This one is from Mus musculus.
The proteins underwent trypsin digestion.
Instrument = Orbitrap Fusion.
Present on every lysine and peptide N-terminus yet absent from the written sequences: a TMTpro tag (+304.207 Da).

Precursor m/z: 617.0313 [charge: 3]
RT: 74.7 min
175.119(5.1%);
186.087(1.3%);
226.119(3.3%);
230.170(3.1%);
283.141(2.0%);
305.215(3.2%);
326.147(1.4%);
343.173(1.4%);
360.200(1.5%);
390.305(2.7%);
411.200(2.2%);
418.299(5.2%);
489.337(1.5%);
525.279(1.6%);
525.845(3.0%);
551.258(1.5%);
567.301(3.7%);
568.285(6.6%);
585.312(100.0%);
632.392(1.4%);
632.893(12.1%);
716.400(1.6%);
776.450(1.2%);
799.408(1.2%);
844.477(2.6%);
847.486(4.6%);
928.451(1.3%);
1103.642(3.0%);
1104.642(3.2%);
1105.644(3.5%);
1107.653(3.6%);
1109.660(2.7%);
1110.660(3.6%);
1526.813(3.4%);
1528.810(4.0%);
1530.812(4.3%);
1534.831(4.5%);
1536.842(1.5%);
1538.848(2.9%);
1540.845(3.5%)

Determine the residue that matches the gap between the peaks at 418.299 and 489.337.
The gap equals 71.038 and corresponds to alanine (A), which has a residue mass of 71.037.

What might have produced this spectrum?
IAKEVDPQGQR - near certain

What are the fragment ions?
y5 at 585.312 | b6²⁺ at 632.893 | y5-NH3 at 568.285 | b1 at 418.299 | y1 at 175.119 | internal-PQ at 226.119 | whole tag at 305.215 | b4²⁺ at 525.845 | a1 at 390.305 | internal-PQGQ at 411.200 | internal-PQG at 283.141 | y10²⁺ at 716.400 | y3 at 360.200 | b2 at 489.337 | y3-NH3 at 343.173 | y8 at 928.451 | internal-QG at 186.087 | y7 at 799.408 | internal-KEVD at 776.450

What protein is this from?
Dynamin-1 (Dnm1, P39053), residues 189 to 199.

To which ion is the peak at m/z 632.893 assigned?
m/z 632.893, ion b6²⁺, the first 6 residues (IAKEVD), charge 2+.

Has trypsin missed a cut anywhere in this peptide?
Yes, 1; the enzyme did not cut after K3.